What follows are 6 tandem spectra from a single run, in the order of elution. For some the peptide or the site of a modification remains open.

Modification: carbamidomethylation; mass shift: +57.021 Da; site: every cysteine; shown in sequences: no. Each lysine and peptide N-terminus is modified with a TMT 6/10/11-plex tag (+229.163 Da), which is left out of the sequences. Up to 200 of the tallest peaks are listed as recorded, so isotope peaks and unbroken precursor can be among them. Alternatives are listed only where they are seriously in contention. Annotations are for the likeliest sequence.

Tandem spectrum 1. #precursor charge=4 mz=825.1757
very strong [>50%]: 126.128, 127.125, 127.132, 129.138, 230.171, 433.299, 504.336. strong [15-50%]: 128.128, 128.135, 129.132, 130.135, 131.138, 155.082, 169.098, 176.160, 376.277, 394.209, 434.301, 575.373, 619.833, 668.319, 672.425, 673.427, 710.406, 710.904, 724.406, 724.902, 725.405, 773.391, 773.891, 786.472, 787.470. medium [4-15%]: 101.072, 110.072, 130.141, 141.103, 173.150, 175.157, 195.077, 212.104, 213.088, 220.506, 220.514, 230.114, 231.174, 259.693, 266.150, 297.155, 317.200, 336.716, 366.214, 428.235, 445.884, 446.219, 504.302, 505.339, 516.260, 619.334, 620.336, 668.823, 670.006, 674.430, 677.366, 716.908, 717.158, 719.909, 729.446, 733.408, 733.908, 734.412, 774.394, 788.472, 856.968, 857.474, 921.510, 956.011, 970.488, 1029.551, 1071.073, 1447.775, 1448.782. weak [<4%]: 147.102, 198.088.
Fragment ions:
  101.072 Imm-Q
  110.072 Imm-H
  126.128 reporter
  127.125 reporter
  127.132 reporter
  128.128 reporter
  128.135 reporter
  129.132 reporter
  129.138 reporter
  130.135 reporter
  130.141 reporter
  131.138 reporter
  141.103 internal PA-CO
  155.082 internal GP
  169.098 internal PA
  212.104 internal GGP
  230.114 internal QT
  230.171 intact tag
  231.174 intact tag 13C
  266.150 internal PPA
  297.155 internal PAQ
  336.716 y5++
  376.277 y1+
  394.209 internal PPAQ
  428.235 b2-H3PO4+
  433.299 y2+
  434.301 y2+ 13C
  445.884 b7+++
  446.219 b7+++ 13C
  504.336 y3+
  505.339 y3+ 13C
  575.373 y4+
  619.334 b7-H3PO4++
  619.833 b7-H3PO4++ 13C
  620.336 b7-H3PO4++ 13C2
  668.319 b7++
  668.823 b7++ 13C
  672.425 y5+
  673.427 y5+ 13C
  674.430 y5+ 13C2
  724.406 b9-H3PO4++
  724.902 b9-H3PO4++ 13C
  725.405 b9-H3PO4++ 13C2
  729.446 y6+
  773.391 b9++
  773.891 b9++ 13C
  774.394 b9++ 13C2
  786.472 y7+
  787.470 y7+ 13C
  788.472 y7+ 13C2
  856.968 b12-H3PO4++
  857.474 b12-H3PO4++ 13C
Sequence: S(+79.97)EGHEEKPLPPAQSQTQEGGPAAGK
Conf.: good, 90%
Cleavages seen: 9 of 24
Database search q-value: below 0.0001
Organism: Mus musculus

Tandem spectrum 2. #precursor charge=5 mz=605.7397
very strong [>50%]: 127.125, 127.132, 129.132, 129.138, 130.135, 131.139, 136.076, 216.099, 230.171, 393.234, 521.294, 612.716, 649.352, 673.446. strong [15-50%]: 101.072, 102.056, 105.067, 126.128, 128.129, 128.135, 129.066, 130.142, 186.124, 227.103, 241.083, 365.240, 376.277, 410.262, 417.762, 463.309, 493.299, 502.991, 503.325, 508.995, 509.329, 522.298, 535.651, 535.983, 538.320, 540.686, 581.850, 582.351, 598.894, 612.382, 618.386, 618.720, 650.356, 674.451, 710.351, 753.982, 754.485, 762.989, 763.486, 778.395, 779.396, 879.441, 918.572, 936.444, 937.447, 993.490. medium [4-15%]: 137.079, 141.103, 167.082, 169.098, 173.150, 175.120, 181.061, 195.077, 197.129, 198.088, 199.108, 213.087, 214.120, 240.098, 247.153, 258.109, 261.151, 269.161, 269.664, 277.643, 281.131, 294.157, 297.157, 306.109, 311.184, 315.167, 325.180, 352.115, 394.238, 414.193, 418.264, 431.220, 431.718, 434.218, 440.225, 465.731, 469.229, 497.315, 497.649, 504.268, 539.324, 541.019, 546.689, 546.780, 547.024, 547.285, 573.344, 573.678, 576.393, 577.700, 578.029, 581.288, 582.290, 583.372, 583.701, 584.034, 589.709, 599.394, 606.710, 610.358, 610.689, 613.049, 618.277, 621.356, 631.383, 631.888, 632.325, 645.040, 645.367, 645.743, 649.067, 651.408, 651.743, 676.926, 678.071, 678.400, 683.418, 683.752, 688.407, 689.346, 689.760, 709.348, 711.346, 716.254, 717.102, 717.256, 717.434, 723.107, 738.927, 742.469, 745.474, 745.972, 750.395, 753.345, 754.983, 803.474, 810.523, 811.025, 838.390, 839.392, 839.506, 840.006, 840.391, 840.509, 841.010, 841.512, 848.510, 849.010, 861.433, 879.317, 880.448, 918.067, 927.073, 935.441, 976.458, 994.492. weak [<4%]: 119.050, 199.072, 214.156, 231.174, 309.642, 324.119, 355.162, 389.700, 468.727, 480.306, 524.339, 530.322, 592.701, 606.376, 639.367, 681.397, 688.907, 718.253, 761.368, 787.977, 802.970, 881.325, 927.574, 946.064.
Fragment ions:
  101.072 Imm-Q
  102.056 Imm-E
  126.128 reporter
  127.125 reporter
  127.132 reporter
  128.129 reporter
  128.135 reporter
  129.132 reporter
  129.138 reporter
  130.135 reporter
  130.142 reporter
  131.139 reporter
  136.076 Imm-Y
  137.079 Imm-Y 13C
  230.171 intact tag
  231.174 intact tag 13C
  297.157 internal TNV-H2O
  311.184 internal PGR
  315.167 internal TNV
  365.240 a1+
  376.277 y1+
  393.234 b1+
  394.238 b1+ 13C
  463.309 y2+
  493.299 a2+
  504.268 b2-NH3+
  521.294 b2+
  522.298 b2+ 13C
  535.651 y10+++
  535.983 y10+++ 13C
  573.344 y11+++
  573.678 y11+++ 13C
  576.393 y3+
  598.894 y7-H3PO4++
  599.394 y7-H3PO4++ 13C
  621.356 a3+
  632.325 b3-NH3+
  639.367 y7-NH3++
  645.040 y13+++
  649.352 b3+
  650.356 b3+ 13C
  673.446 y4+
  674.451 y4+ 13C
  742.469 y5-H3PO4+
  750.395 a4+
  753.982 y10-H3PO4++
  754.485 y10-H3PO4++ 13C
  754.983 y10-H3PO4++ 13C2
  761.368 b4-NH3+
  778.395 b4+
  779.396 b4+ 13C
  802.970 y10++
  810.523 y11-H3PO4++
  811.025 y11-H3PO4++ 13C
  861.433 b5-H2O+
  879.441 b5+
  880.448 b5+ 13C
  918.067 y13-H3PO4++
  918.572 y13-H3PO4++ 13C
  976.458 b6-NH3+
  993.490 b6+
  994.492 b6+ 13C
Sequence: YQQETNVSQLPGRPKS(+79.97)PLSK
Conf.: firm, 99%
Cleavages seen: 13 of 19
Organism: Mus musculus

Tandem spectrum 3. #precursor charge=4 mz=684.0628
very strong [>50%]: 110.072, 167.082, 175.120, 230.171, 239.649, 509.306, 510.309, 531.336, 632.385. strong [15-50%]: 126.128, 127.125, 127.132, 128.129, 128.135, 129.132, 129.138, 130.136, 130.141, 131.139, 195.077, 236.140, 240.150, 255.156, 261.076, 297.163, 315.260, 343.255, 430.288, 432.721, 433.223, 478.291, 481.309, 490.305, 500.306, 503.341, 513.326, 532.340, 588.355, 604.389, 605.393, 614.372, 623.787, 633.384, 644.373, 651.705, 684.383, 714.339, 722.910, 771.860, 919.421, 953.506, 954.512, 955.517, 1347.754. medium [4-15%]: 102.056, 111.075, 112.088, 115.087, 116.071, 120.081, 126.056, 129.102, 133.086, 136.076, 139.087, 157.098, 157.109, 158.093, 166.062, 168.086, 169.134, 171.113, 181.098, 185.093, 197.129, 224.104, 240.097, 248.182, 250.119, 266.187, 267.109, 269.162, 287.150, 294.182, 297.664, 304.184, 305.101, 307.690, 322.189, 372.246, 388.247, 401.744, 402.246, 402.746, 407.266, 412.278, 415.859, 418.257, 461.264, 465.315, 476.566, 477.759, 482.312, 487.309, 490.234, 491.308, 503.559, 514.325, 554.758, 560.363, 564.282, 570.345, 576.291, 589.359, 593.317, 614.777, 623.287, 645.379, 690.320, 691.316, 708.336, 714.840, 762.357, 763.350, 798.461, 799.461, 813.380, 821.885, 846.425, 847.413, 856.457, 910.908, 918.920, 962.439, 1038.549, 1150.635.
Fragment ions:
  102.056 Imm-E
  110.072 Imm-H
  111.075 Imm-H 13C
  112.088 Imm-R-NH3
  120.081 Imm-F
  126.128 reporter
  127.125 reporter
  127.132 reporter
  128.129 reporter
  128.135 reporter
  129.102 internal GV-CO
  129.132 reporter
  129.138 reporter
  130.136 reporter
  130.141 reporter
  131.139 reporter
  157.098 internal GV
  157.109 y1-H2O+
  158.093 y1-NH3+
  175.120 y1+
  230.171 intact tag
  239.649 y3++
  240.150 y3++ 13C
  267.109 internal HE
  297.163 y4++
  297.664 y4++ 13C
  315.260 a1+
  343.255 b1+
  412.278 b2-H2O+
  415.859 y10+++
  430.288 b2+
  432.721 y7++
  433.223 y7++ 13C
  461.264 y3-NH3+
  478.291 y3+
  490.234 y8++
  503.341 a3+
  513.326 b3-H2O+
  514.325 b3-H2O+ 13C
  531.336 b3+
  532.340 b3+ 13C
  554.758 y9++
  576.291 y4-NH3+
  593.317 y4+
  604.389 a4+
  605.393 a4+ 13C
  614.372 b4-H2O+
  614.777 y10-NH3++
  623.287 y10++
  632.385 b4+
  633.384 b4+ 13C
  691.316 y5-NH3+
  714.339 y12-H3PO4++
  714.840 y12-H3PO4++ 13C
  798.461 b6-H3PO4+
  821.885 y14-H3PO4++
  846.425 y7-H2O+
  847.413 y7-NH3+
  962.439 y8-NH3+
Sequence: LSTTPS(+79.97)PTNS(+79.97)LHEDGVDDFRR
Conf.: good, 90%
Could also be: LSTTPS(+79.97)PT(+79.97)NSLHEDGVDDFRR (speculative, 5%)
Cleavages seen: 11 of 20
Organism: Mus musculus

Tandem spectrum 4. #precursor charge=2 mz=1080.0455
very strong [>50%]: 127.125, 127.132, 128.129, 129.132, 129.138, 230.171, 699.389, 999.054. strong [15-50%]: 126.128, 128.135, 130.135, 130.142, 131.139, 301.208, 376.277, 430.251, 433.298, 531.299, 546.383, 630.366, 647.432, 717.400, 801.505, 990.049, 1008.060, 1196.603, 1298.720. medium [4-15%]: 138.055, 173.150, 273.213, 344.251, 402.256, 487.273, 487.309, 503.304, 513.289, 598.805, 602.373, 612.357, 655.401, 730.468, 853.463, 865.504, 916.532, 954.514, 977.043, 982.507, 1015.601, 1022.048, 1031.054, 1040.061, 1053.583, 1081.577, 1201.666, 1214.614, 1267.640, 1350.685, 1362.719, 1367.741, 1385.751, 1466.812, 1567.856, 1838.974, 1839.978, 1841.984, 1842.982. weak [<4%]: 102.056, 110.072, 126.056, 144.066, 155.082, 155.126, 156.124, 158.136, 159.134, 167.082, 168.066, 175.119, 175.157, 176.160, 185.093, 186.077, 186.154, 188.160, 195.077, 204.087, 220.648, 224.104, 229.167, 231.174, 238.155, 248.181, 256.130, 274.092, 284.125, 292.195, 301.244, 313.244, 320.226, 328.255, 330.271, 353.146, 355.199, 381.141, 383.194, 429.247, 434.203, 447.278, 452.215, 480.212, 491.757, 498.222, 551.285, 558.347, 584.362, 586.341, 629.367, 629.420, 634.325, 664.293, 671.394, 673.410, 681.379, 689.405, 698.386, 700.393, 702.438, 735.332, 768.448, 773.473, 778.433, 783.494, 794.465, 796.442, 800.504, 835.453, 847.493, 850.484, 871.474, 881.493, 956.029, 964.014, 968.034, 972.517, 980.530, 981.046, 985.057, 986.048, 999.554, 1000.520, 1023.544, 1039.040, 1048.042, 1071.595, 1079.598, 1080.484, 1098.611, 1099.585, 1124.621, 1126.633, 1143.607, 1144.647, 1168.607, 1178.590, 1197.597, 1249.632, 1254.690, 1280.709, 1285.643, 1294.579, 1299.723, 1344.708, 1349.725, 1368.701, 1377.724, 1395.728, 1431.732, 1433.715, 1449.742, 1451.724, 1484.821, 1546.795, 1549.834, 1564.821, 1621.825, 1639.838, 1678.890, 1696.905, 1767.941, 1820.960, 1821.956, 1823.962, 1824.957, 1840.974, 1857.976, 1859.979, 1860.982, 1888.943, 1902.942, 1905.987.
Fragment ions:
  102.056 Imm-E
  126.128 reporter
  127.125 reporter
  127.132 reporter
  128.129 reporter
  128.135 reporter
  129.132 reporter
  129.138 reporter
  130.135 reporter
  130.142 reporter
  131.139 reporter
  155.082 internal PG
  230.171 intact tag
  231.174 intact tag 13C
  273.213 a1+
  284.125 internal PGE
  301.208 b1+
  376.277 y1+
  383.194 internal PGEV
  402.256 a2+
  430.251 b2+
  433.298 y2+
  498.222 internal PGEVD
  503.304 a3+
  513.289 b3-H2O+
  531.299 b3+
  546.383 y3+
  602.373 a4+
  612.357 b4-H2O+
  629.420 y4-H2O+
  630.366 b4+
  647.432 y4+
  699.389 b5-H3PO4+
  700.393 b5-H3PO4+ 13C
  730.468 y5-CH4SO+
  794.465 y5+
  796.442 b6-H3PO4+
  801.505 y6-CH4SO+
  847.493 y6-H2O+
  853.463 b7-H3PO4+
  865.504 y6+
  916.532 y7-CH4SO+
  980.530 y7+
  982.507 b8-H3PO4+
  1015.601 y8-CH4SO+
  1031.054 precursor-H3PO4++
  1048.042 precursor-CH4SO++
  1144.647 y9-CH4SO+
  1196.603 b10-H3PO4+
  1197.597 b10-H3PO4+ 13C
  1201.666 y10-CH4SO+
  1267.640 b11-H3PO4+
  1294.579 b10+
  1298.720 y11-CH4SO+
  1299.723 y11-CH4SO+ 13C
  1344.708 y11-H2O+
  1362.719 y11+
  1431.732 y12-H3PO4+
Sequence: AETVS(+79.97)PGEVDAM(+15.99)TLGK
Conf.: firm, 99%
Cleavages seen: 12 of 15
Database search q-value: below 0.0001
Organism: Mus musculus

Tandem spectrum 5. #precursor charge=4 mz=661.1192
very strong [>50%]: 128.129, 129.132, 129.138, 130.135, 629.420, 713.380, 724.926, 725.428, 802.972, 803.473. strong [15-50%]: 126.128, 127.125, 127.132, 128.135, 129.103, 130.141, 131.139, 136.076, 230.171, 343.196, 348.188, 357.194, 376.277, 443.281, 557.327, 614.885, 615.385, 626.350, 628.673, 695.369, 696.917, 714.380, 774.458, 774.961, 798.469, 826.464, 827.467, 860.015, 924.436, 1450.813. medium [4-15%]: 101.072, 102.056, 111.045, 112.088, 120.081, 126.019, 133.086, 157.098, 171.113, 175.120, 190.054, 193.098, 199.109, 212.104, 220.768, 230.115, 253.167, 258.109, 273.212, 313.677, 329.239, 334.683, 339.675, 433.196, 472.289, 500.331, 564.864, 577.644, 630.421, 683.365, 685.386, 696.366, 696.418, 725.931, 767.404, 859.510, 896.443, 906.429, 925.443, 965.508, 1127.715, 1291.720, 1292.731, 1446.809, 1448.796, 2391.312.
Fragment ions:
  101.072 Imm-Q
  112.088 Imm-R-NH3
  126.128 reporter
  127.125 reporter
  127.132 reporter
  128.129 reporter
  128.135 reporter
  129.103 internal GV-CO
  129.132 reporter
  129.138 reporter
  130.135 reporter
  130.141 reporter
  131.139 reporter
  136.076 Imm-Y
  157.098 internal GV
  171.113 internal IG
  212.104 internal TQ-H2O
  230.115 internal TQ
  230.171 intact tag
  329.239 b1+
  343.196 internal QTL
  376.277 y1+
  443.281 b2+
  500.331 y7++
  557.327 b3+
  614.885 y9++
  615.385 y9++ 13C
  626.350 b4-H3PO4+
  629.420 y4+
  630.421 y4+ 13C
  696.418 y10++
  713.380 b5-H3PO4+
  714.380 b5-H3PO4+ 13C
  724.926 y11++
  725.428 y11++ 13C
  725.931 y11++ 13C2
  774.458 y12++
  774.961 y12++ 13C
  802.972 y13++
  803.473 y13++ 13C
  826.464 b6-H3PO4+
  827.467 b6-H3PO4+ 13C
  859.510 y14++
  896.443 a6+
  906.429 b6-H2O+
  924.436 b6+
  925.443 b6+ 13C
  1127.715 y8+
Sequence: VNNS(+79.97)SLIGVGYTQTLRPGVK
Conf.: firm, 98%
Cleavages seen: 13 of 19
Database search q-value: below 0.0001
Organism: Mus musculus

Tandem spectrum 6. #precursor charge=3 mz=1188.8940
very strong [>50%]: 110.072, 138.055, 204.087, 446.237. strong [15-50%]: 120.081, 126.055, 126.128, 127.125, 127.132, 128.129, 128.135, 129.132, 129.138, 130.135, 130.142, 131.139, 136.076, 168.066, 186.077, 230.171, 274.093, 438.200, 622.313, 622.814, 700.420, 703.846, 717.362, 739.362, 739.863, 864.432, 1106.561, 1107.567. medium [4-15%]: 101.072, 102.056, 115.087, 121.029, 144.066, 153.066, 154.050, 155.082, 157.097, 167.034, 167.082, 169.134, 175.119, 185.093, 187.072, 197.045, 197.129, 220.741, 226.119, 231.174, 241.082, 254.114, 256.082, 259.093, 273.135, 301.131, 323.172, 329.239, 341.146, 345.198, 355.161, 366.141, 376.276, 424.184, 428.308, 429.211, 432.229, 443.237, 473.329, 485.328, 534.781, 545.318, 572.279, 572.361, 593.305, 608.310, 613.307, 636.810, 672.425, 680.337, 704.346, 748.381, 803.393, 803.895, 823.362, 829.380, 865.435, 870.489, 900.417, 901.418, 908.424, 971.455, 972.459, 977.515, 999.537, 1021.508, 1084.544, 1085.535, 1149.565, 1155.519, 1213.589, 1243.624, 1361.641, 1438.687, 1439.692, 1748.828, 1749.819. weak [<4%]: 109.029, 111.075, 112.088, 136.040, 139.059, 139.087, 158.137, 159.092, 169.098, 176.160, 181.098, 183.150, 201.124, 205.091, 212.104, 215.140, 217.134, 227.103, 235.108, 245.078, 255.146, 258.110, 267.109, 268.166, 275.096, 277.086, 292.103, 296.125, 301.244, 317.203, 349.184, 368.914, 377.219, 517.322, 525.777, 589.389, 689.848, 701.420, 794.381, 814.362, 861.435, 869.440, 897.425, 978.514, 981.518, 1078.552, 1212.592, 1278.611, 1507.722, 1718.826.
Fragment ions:
  101.072 Imm-Q
  102.056 Imm-E
  110.072 Imm-H
  111.075 Imm-H 13C
  112.088 Imm-R-NH3
  120.081 Imm-F
  126.128 reporter
  127.125 reporter
  127.132 reporter
  128.129 reporter
  128.135 reporter
  129.132 reporter
  129.138 reporter
  130.135 reporter
  130.142 reporter
  131.139 reporter
  136.076 Imm-Y
  175.119 y1+
  212.104 internal GGP
  230.171 intact tag
  231.174 intact tag 13C
  255.146 y2-NH3+
  258.110 internal GAE
  268.166 internal LGP
  317.203 a1+
  345.198 b1+
  355.161 internal PEQ
  432.229 b2+
  443.237 y5+
  517.322 a3+
  545.318 b3+
  572.279 y6+
  613.307 b9-H2O++
  622.313 b9++
  622.814 b9++ 13C
  703.846 b10++
  704.346 b10++ 13C
  717.362 b5+
  739.362 b11++
  739.863 b11++ 13C
  794.381 b12-H2O++
  803.393 b12++
  803.895 b12++ 13C
  829.380 y9+
  864.432 b6+
  865.435 b6+ 13C
  900.417 y10+
  901.418 y10+ 13C
  971.455 y11+
  972.459 y11+ 13C
  977.515 b7+
  978.514 b7+ 13C
  1084.544 y12+
  1106.561 b8+
  1107.567 b8+ 13C
  1212.592 y13+
  1213.589 y13+ 13C
  1243.624 b9+
  1438.687 y15+
  1439.692 y15+ 13C
  1507.722 y16-H3PO4+
  1748.828 y19-H3PO4+
  1749.819 y19-H3PO4+ 13C
Sequence: DSLGDFIEHYAQLGPSS(+79.97)PEQLAAGAEEGGGPR
Conf.: fair, 80%
Could also be: DSLGDFIEHYAQLGPS(+79.97)SPEQLAAGAEEGGGPR (speculative, 20%)
Organism: Mus musculus

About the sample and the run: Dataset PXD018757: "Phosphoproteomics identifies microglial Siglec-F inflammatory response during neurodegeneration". Sample organism: Mus musculus. Sample conditions: method: TMT labelled, phosphopeptide enrichment, LC-MS/MS. The digesting enzyme was trypsin. The method of fragmentation was HCD.